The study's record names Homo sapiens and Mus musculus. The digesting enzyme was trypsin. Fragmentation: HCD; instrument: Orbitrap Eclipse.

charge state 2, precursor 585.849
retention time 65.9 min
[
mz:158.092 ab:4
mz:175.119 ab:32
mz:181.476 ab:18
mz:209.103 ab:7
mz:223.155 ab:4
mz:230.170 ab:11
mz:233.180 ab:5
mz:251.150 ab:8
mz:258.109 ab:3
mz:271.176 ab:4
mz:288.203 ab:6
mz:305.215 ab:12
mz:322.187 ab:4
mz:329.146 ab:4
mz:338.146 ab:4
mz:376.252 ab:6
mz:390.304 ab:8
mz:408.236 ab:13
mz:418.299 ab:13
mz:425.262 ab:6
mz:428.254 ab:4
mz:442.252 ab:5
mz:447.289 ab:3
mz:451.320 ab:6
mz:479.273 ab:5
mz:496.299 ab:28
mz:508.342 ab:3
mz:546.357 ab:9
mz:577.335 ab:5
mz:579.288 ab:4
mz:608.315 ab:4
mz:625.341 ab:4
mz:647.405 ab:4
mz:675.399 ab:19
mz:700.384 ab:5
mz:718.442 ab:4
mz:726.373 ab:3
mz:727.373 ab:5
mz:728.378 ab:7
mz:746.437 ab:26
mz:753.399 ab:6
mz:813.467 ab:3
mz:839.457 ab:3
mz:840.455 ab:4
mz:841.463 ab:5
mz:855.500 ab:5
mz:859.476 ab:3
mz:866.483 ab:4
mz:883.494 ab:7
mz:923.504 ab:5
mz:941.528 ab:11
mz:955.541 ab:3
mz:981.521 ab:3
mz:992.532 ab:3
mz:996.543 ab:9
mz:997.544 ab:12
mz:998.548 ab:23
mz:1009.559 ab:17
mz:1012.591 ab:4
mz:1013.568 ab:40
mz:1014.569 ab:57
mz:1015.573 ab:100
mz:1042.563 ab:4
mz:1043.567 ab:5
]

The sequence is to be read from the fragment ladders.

Precursor: m/z 585.849; charge: 2+; neutral mass: 1169.683 Da.

y fragments, read from the C-terminus, starting with one water and one proton (19.018):
y1 175.119: +156.101 = R
y2 288.203: +113.084 = L/I
y3 425.262: +137.059 = H
y4 496.299: +71.037 = A
y5 625.341: +129.042 = E
y6 753.399: +128.058 = Q
From the last y ion to the intact peptide (MH+): 417.29 = L/I with the terminal +304.21

b ladder from the N-terminus, baseline proton = 1.007:
b1 418.299: +417.292 = L/I with the terminal +304.21
b2 546.357: +128.058 = Q
b3 675.399: +129.042 = E
b4 746.437: +71.038 = A
b5 883.494: +137.057 = H
The last b ion falls 269.19 short of MH+ minus water, which corresponds to possibly L/I + R

The match is [+304.2071]-LQEAHLR (calculated mass 1169.684 Da). The ladders do not distinguish L from I.

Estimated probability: 99%
Interpreted peaks: 175.12 y1, 496.30 y4, 746.44 b4, 675.40 b3, 418.30 b1, 408.24 y3-17, 305.22 cleaved tag, 546.36 b2, 390.30 a1, 883.49 b5, 288.20 y2, 425.26 y3, 753.40 y6, 442.25 b5^2+, 577.34 precursor-17^2+, 479.27 y4-17, 855.50 a5, 338.15 int EAH, 271.18 y2-17, 718.44 a4, 322.19 int AHL, 647.41 a3, 329.15 int QEA, 625.34 y5, 158.09 y1-17, 608.32 y5-17